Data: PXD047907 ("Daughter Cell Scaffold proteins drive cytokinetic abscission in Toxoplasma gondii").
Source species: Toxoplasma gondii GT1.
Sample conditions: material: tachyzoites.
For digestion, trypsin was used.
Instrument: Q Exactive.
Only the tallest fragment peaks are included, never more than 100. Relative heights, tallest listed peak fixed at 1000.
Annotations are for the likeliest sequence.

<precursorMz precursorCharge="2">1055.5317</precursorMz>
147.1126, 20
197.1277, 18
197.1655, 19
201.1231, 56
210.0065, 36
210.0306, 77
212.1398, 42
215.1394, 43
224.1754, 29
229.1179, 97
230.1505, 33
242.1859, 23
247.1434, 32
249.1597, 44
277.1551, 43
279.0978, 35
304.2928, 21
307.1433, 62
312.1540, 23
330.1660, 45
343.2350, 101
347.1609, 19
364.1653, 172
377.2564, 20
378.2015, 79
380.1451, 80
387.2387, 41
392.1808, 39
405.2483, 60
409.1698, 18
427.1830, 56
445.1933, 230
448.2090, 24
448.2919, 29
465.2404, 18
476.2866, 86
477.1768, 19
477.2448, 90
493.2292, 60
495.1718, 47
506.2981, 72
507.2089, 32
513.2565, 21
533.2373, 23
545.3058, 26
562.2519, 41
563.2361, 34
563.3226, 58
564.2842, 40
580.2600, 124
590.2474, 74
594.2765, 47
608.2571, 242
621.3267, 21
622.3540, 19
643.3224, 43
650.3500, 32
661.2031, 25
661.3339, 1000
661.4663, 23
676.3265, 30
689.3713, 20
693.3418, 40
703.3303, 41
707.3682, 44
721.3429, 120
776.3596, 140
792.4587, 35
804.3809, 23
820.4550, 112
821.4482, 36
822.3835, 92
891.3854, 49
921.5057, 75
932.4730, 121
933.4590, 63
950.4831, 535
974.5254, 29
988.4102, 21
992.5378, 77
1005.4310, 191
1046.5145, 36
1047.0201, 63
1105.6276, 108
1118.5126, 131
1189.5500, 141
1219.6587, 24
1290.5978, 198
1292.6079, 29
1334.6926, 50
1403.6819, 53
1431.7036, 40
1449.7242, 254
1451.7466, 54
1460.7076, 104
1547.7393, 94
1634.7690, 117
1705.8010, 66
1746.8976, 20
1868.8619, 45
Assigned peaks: y6+ = 661.3339, b14+ = 1449.7242, y12+ = 1290.5978, y9+ = 1005.4310, y3+ = 364.1653, y11+ = 1189.5500, y7+ = 776.3596, y10+ = 1118.5126, y16+ = 1634.7690, b8+ = 820.4550, b11+ = 1105.6276, y14+ = 1460.7076, y15+ = 1547.7393, y4+ = 477.2448, b4+ = 476.2866, b10+ = 992.5378, b9+ = 921.5057, y17+ = 1705.8010, precursor-NH3++ = 1047.0201, y2+ = 307.1433, b3+ = 405.2483, b5+ = 563.3226, int. SL = 201.1231, y13+ = 1403.6819, b13+ = 1334.6926, y8+ = 891.3854, y18+ = 1868.8619, b7+ = 707.3682, int. LY-CO = 249.1597, int. LY = 277.1551, y6-H2O+ = 643.3224, int. LT = 215.1394, b3-H2O+ = 387.2387, y5+ = 564.2842, y13-H2O++ = 693.3418, b14-H2O+ = 1431.7036, precursor-H2O++ = 1046.5145, a8+ = 792.4587, b6+ = 650.3500, a4+ = 448.2919, b2-H2O+ = 224.1754, b10-H2O+ = 974.5254, b5-H2O+ = 545.3058, b12+ = 1219.6587, b2+ = 242.1859, y9-NH3+ = 988.4102, a3+ = 377.2564, y1+ = 147.1126, b17+ = 1746.8976, a6+ = 622.3540, int. LT-H2O = 197.1277, int. YASS = 409.1698
Assignment: KLYASSGLTAINDDPSLGC(+57.02)K (0.99)
PTMs: carbamidomethylation on C19 | Calculated monoisotopic mass: 2109.0412 Da | Mass error: +3.6 ppm | Bond coverage: 18 of 19 | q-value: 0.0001 | Observed mass: 2109.049 Da